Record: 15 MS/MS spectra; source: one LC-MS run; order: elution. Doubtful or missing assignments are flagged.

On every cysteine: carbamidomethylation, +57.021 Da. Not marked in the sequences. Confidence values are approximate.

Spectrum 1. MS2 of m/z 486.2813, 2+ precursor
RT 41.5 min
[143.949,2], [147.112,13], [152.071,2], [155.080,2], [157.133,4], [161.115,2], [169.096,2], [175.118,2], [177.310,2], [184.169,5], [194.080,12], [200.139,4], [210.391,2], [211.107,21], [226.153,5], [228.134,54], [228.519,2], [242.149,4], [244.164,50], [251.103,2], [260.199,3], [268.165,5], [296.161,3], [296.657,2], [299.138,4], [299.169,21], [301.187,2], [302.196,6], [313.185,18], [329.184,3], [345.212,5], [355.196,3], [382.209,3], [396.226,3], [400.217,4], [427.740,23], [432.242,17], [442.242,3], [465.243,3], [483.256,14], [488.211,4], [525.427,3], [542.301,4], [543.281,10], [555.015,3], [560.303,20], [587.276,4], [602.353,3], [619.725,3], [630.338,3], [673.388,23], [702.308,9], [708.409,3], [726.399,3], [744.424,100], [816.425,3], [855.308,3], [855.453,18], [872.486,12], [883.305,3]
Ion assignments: 147.112: y1 +K, 244.164: y2 +P, 345.212: y3 +T, 432.242: y4 +S, 560.303: y5 +Q, 673.388: y6 +I, 744.424: y7 +A, 872.486: y8 +Q, 228.134: b2 +VQ, 299.169: b3 +A, 226.153: y2-H2O, 543.281: y5-NH3, 855.453: y8-NH3, 427.740: y8-H2O 2+, 211.107: b2-NH3, 200.139: a2, 242.149: internal IQ, 313.185: internal QAI, 329.184: internal IQS, 400.217: internal AIQS
Putative IDs: {"VQAIQSTPK": 0.99}

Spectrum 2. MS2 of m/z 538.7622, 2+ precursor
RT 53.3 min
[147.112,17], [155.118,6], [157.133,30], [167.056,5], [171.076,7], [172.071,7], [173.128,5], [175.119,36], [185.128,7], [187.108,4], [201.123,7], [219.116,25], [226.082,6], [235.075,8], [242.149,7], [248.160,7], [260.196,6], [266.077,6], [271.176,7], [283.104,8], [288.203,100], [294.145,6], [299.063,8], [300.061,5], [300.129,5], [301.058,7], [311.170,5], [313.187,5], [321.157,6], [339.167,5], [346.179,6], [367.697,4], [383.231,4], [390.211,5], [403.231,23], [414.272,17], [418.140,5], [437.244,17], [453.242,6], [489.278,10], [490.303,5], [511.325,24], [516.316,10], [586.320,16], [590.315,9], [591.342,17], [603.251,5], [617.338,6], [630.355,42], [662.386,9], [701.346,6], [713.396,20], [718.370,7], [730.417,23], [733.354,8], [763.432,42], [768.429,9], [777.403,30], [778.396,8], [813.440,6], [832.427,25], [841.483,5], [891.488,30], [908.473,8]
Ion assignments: 175.119: y1 +R, 288.203: y2 +L, 403.231: y3 +D, 516.316: y4 +L, 630.355: y5 +N, 777.403: y6 +M(+15.99), 172.071: b2 +NG, 300.129: b3 +Q, 271.176: y2-NH3, 713.396: y6-CH4SO, 283.104: b3-NH3
Putative IDs: {"NGQM(+15.99)NLDLR": 0.99}
Probably mixed in: AIQTATTITR (2+, m/z 538.31): 185.128: b2, 313.187: b3, 586.320: b6, 591.342: y5, 662.386: y6, 763.432: y7, 891.488: y8

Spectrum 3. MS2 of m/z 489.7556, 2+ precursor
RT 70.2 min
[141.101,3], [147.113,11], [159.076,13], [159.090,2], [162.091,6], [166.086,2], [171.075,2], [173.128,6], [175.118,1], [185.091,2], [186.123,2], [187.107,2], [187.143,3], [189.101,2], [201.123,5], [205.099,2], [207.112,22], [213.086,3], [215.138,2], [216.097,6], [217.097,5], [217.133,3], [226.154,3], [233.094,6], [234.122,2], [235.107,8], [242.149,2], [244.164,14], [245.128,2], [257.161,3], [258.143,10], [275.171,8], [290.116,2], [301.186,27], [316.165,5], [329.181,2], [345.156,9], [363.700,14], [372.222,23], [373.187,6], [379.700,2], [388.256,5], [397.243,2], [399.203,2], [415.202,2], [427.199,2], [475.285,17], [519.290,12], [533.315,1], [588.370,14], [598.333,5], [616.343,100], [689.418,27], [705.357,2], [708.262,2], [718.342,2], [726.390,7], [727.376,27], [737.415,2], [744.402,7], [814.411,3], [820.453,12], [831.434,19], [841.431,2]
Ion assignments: 147.113: y1 +K, 244.164: y2 +P, 301.186: y3 +G, 372.222: y4 +A, 519.290: y5 +F, 616.343: y6 +P, 744.402: y7 +Q, 831.434: y8 +S, 235.107: b2 +FS, 226.154: y2-H2O, 727.376: y7-NH3, 814.411: y8-NH3, 217.097: b2-H2O, 345.156: b3-H2O, 207.112: a2, 216.097: internal SQ, 217.133: internal PF-CO, 245.128: internal PF, 316.165: internal PFA, 373.187: internal QPF
Putative IDs: {"FSQPFAGPK": 0.99}

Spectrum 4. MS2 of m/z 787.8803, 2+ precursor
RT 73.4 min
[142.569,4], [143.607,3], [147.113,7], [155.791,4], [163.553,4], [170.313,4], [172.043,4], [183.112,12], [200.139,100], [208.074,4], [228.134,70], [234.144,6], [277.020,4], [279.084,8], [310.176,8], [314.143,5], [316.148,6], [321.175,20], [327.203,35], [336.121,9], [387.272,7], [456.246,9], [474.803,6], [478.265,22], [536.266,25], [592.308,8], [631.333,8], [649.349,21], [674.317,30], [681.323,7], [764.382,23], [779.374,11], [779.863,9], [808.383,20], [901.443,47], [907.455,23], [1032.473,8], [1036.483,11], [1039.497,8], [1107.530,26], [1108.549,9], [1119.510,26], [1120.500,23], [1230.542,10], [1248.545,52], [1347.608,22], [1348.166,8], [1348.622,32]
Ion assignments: 147.113: y1 +K, 234.144: y2 +S, 321.175: y3 +S, 536.266: y5 +SQ, 649.349: y6 +I, 764.382: y7 +D, 901.443: y8 +H, 1032.473: y9 +M, 1119.510: y10 +S, 1248.545: y11 +E, 1347.608: y12 +V, 228.134: b2 +NL, 327.203: b3 +V, 456.246: b4 +E, 674.317: b6 +SM, 1039.497: b9 +HDI, 631.333: y6-H2O, 1230.542: y11-H2O, 310.176: b3-NH3, 200.139: a2, 779.374: p-NH3 2+, 316.148: internal VES, 1348.622: y12 isotope
Putative IDs: {"NLVESMHDISQSSK": 0.99}
Probably mixed in: STM(+15.99)MAEVTDNPAYK (2+, m/z 787.35): 336.121: b3, 478.265: y4, 592.308: y5, 808.383: y7, 907.455: y8, 1107.530: y10

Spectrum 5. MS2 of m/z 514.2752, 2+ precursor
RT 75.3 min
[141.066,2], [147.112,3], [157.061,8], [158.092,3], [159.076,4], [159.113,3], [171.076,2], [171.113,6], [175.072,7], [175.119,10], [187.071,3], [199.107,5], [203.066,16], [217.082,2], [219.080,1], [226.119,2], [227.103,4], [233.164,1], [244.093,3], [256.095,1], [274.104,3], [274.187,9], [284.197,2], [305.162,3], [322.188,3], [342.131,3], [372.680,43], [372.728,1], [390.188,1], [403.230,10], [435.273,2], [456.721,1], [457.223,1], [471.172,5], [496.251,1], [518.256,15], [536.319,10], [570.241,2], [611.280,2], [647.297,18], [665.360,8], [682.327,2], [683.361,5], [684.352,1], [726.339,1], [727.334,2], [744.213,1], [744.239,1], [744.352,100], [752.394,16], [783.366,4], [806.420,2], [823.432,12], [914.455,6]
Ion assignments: 175.119: y1 +R, 274.187: y2 +V, 403.230: y3 +E, 518.256: y4 +D, 647.297: y5 +E, 744.352: y6 +P, 372.680: y6 2+, 914.455: y8 +GI, 171.113: b2 +LG, 284.197: b3 +I, 158.092: y1-NH3, 726.339: y6-H2O, 199.107: internal PE-CO, 227.103: internal PE, 342.131: internal PED, 471.172: internal PEDE, 570.241: internal PEDEV
Putative IDs: {"LGIPEDEVR": 0.99}
Probably mixed in: SDASETLFR (2+, m/z 513.25): 203.066: b2, 274.104: b3, 322.188: y2, 435.273: y3, 536.319: y4, 665.360: y5, 752.394: y6, 823.432: y7

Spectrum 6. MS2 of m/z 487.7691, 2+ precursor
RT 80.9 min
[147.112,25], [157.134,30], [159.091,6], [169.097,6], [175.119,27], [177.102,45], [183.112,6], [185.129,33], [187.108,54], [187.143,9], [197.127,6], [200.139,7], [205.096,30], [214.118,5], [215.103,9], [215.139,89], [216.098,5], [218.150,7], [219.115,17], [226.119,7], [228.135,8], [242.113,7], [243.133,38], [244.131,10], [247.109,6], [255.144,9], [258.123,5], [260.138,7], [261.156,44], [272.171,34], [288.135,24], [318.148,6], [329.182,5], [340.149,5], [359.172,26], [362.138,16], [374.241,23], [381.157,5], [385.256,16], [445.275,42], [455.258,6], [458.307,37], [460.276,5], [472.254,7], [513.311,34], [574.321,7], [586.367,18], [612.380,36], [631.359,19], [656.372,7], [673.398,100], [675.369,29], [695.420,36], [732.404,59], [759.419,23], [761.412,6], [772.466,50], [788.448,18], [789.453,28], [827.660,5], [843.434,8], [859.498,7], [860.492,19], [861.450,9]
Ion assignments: 147.112: y1 +K, 261.156: y2 +N, 374.241: y3 +L, 445.275: y4 +A, 631.359: y5 +W, 732.404: y6 +T, 861.450: y7 +E, 243.133: b2 +LE, 244.131: y2-NH3, 843.434: y7-H2O, 215.139: a2, 359.172: internal TWA, 472.254: internal TWAL, 159.091: imm. W
Putative IDs: {"LETWALNK": 0.99}
Probably mixed in: LALTNLEAK (2+, m/z 486.79): 185.129: b2, 218.150: y2, 460.276: y4, 574.321: y5, 675.369: y6, 788.448: y7

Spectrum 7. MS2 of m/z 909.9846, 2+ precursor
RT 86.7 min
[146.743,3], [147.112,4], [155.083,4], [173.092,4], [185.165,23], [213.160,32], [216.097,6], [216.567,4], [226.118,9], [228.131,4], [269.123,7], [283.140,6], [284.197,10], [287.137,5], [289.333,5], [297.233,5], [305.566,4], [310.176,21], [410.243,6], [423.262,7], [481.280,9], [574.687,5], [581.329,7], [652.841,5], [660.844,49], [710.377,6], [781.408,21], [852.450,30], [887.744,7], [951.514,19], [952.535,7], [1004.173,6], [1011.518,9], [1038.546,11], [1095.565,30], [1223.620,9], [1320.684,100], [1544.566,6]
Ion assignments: 147.112: y1 +K, 310.176: y2 +Y, 423.262: y3 +I, 581.329: y5 +SA, 710.377: y6 +E, 852.450: y8 +AA, 951.514: y9 +V, 1095.565: y11 +GS, 1223.620: y12 +Q, 1320.684: y13 +P, 660.844: y13 2+, 213.160: b2 +LV, 284.197: b3 +A, 781.408: b8, 1038.546: b11 +SVA, 481.280: b5-H2O, 185.165: a2, 155.083: internal AT-H2O, 173.092: internal AT, 216.097: internal TN, 226.118: internal PQ, 269.123: internal ATN-H2O, 283.140: internal PQG, 287.137: internal ATN
Putative IDs: {"LVATNPQGSVAAESAIYK": 0.99}

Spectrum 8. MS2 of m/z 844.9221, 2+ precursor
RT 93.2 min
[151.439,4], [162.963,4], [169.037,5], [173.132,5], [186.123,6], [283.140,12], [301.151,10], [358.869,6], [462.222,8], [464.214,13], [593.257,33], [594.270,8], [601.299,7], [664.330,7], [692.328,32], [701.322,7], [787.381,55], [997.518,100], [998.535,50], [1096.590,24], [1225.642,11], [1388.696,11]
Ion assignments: 462.222: y4, 787.381: y7 +PEV, 997.518: y9 +PL, 1096.590: y10 +V, 1225.642: y11 +E, 1388.696: y12 +Y, 301.151: b3 +DGK, 464.214: b4 +Y, 593.257: b5 +E, 692.328: b6 +V, 283.140: b3-H2O, 664.330: a6, 186.123: internal GK
Putative IDs: {"DGKYEVPLPEVGEEK": 0.90}

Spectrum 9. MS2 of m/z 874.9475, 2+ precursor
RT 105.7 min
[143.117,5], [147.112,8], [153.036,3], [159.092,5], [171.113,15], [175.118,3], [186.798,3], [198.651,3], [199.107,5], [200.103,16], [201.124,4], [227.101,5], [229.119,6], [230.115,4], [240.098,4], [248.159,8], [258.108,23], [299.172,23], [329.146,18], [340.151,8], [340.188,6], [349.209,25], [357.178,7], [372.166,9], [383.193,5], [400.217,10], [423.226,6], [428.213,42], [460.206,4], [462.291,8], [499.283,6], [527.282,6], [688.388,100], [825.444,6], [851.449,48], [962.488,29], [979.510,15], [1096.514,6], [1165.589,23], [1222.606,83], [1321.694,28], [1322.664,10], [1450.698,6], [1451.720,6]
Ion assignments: 147.112: y1 +K, 248.159: y2 +T, 349.209: y3 +T, 462.291: y4 +I, 688.388: y6 +PE, 851.449: y7 +Y, 979.510: y8 +Q, 1165.589: y9 +W, 1222.606: y10 +G, 171.113: b2 +VA, 299.172: b3 +Q, 428.213: b4 +E, 527.282: b5 +V, 962.488: y8-NH3, 143.117: a2, 400.217: a4, 499.283: a5, 199.107: internal PE-CO, 200.103: internal AQ, 201.124: internal EV-CO, 227.101: internal PE, 229.119: internal EV, 230.115: internal QE-CO, 240.098: internal QE-H2O, 258.108: internal QE, 329.146: internal AQE, 340.188: internal PEI, 357.178: internal QEV, 372.166: internal GWQ, 159.092: imm. W
Putative IDs: {"VAQEVGWQYPEITTK": 0.99}

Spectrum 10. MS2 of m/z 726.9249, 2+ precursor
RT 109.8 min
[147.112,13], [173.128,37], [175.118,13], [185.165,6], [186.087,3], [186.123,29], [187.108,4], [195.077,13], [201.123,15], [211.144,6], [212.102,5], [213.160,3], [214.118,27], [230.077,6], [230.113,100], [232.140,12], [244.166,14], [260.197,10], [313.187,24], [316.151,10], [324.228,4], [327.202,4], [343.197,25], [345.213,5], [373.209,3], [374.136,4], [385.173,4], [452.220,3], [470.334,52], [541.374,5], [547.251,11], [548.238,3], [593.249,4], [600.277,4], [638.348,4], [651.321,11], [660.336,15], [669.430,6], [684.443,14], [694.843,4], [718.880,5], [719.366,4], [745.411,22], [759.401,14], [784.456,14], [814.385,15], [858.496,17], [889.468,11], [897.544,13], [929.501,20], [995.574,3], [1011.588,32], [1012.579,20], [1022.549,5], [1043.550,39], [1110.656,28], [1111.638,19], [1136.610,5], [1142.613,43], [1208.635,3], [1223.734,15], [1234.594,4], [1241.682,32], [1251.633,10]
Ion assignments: 147.112: y1 +K, 260.197: y2 +I, 470.334: y4 +PL, 541.374: y5 +A, 669.430: y6 +Q, 784.456: y7 +D, 897.544: y8 +L, 1011.588: y9 +N, 1110.656: y10 +V, 1223.734: y11 +I, 230.113: b2 +TQ, 343.197: b3 +I, 212.102: b2-H2O, 324.228: internal PLI, 327.202: internal IVN
Putative IDs: {"TQIVNLDQAPLIK": 0.99}
Probably mixed in: NVVVNGLVLAEDGR (2+, m/z 727.90): 175.118: y1, 214.118: b2, 232.140: y2, 313.187: b3, 547.251: y5, 660.336: y6, 759.401: y7, 929.501: y9, 1043.550: y10, 1142.613: y11, 1241.682: y12

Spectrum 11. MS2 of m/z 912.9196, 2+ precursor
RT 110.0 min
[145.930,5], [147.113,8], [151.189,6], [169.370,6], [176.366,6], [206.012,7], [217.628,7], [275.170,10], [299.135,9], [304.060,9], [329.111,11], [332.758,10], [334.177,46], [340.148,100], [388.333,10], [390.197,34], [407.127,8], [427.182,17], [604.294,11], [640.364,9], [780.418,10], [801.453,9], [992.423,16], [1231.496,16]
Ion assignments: 147.113: y1 +K, 275.170: y2 +Q, 390.197: y3 +D, 604.294: y5 +DV, 992.423: y8 +SDW, 334.177: b3 +LGY
Putative IDs: {"LGYLEQESDWDVDQK": 0.90}

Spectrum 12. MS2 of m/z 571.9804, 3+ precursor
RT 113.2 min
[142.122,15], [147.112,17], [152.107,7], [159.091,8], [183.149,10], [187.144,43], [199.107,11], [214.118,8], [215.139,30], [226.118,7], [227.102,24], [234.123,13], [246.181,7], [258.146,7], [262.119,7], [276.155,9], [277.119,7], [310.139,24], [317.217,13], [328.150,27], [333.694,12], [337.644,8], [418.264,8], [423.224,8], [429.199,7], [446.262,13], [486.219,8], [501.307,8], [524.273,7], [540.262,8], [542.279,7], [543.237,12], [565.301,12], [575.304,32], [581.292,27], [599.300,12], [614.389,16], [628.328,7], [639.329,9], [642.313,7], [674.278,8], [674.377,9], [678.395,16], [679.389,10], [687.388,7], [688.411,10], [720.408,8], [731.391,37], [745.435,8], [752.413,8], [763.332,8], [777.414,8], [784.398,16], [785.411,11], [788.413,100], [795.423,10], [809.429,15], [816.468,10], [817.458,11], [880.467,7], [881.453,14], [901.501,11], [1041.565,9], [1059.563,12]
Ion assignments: 147.112: y1 +K, 246.181: y2 +V, 317.217: y3 +A, 446.262: y4 +E, 575.304: y5 +E, 674.377: y6 +V, 731.391: y7 +G, 788.413: y8 +G, 901.501: y9 +L, 1059.563: y11 +GT, 215.139: b2 +LT, 542.279: b5 +PET, 1041.565: y11-H2O, 423.224: b4-H2O, 524.273: b5-H2O, 795.423: b8-H2O, 187.144: a2, 199.107: internal TP, 214.118: internal GGV, 227.102: internal PE, 310.139: internal TPE-H2O, 328.150: internal TPE, 429.199: internal TPET, 599.300: internal PETIGT
Putative IDs: {"LTPETIGTLGGVEEAVK": 0.99}
Probably mixed in: FEDQATAAAMLM(+15.99)TGIK (3+, m/z 571.94): 277.119: b2, 418.264: y4, 565.301: y5, 809.429: y7, 880.467: y8

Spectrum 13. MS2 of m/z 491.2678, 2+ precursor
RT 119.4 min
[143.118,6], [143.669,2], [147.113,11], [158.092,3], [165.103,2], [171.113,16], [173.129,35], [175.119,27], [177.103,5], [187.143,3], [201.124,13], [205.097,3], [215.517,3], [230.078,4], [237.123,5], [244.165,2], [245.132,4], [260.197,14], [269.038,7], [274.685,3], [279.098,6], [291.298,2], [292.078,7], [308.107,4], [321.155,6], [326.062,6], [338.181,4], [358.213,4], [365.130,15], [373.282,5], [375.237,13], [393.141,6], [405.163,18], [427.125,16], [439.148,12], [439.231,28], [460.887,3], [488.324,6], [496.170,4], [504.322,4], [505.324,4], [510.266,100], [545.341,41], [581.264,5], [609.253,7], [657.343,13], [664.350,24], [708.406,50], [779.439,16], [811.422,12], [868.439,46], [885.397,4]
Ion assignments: 147.113: y1 +K, 260.197: y2 +L, 373.282: y3 +L, 504.322: y4 +M, 664.350: y5 +C, 811.422: y6 +F, 868.439: y7 +G, 171.113: b2 +LG, 609.253: b5 +FCM, 143.118: a2, 365.130: internal GFC, 405.163: internal CML, 439.148: internal FCM, 496.170: internal GFCM
Putative IDs: {"LGFCMLLK": 0.99}

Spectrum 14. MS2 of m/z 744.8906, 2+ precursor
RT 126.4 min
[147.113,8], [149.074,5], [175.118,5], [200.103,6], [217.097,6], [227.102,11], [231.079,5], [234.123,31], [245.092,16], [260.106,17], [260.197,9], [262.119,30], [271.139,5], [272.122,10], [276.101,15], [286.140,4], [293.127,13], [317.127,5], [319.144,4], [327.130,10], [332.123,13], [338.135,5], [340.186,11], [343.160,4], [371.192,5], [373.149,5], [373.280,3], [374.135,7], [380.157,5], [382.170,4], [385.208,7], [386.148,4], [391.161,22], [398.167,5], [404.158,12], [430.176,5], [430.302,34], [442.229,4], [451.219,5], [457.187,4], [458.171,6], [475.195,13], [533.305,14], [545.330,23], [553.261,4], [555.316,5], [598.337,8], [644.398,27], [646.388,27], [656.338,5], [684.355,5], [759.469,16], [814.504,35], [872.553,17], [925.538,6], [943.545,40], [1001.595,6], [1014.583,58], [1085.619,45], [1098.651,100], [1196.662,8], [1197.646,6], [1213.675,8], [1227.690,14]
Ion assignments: 147.113: y1 +K, 260.197: y2 +I, 373.280: y3 +L, 430.302: y4 +G, 545.330: y5 +D, 644.398: y6 +V, 814.504: y8 +AV, 943.545: y9 +E, 1014.583: y10 +A, 1085.619: y11 +A, 1213.675: y12 +Q, 276.101: b3 +SGM, 404.158: b4 +Q, 475.195: b5 +A, 925.538: y9-H2O, 598.337: y12-H2O 2+, 386.148: b4-H2O, 457.187: b5-H2O, 458.171: b5-NH3, 200.103: internal QA, 260.106: internal MQ, 271.139: internal QAA, 272.122: internal AAE, 286.140: internal DGL, 317.127: internal GMQ, 343.160: internal AAEA, 371.192: internal AEAV, 385.208: internal AVVD
Putative IDs: {"SGMQAAEAVVDGLIK": 0.99}

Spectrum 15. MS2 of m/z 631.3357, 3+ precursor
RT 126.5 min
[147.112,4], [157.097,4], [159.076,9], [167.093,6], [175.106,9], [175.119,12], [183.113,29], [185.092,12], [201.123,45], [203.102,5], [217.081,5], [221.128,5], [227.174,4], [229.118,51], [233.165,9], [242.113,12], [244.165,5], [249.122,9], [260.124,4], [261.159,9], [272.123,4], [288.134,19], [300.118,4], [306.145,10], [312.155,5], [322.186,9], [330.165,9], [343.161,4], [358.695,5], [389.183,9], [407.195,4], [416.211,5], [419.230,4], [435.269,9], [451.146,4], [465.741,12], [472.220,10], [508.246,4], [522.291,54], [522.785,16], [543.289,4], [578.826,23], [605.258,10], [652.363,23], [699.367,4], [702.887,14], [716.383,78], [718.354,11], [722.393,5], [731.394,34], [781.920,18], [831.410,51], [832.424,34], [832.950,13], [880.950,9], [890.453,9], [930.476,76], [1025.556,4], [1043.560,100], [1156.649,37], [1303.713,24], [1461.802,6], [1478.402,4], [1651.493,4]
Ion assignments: 175.119: y1 +R, 716.383: y6, 358.695: y6 2+, 831.410: y7 +D, 416.211: y7 2+, 1043.560: y9 +VI, 522.291: y9 2+, 1461.802: y13, 731.394: y13 2+, 699.367: y6-NH3, 1025.556: y9-H2O, 722.393: y13-H2O 2+, 930.476: b9-H2O, 175.106: internal TT-CO, 183.113: internal TV-H2O, 185.092: internal TT-H2O, 201.123: internal TV, 203.102: internal TT, 221.128: internal FT-CO, 229.118: internal DL, 249.122: internal FT
Putative IDs: {"APFDLGFTVIDPTTELR": 0.55}

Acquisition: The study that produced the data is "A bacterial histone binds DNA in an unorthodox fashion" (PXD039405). Conditions of this sample: organism: Bdellovibrio bacteriovorus; material: cells; extract: whole cell extract; method: Q Exactive, HCD, 120 min gradient. The protease here was trypsin. MS2 fragmentation method: HCD.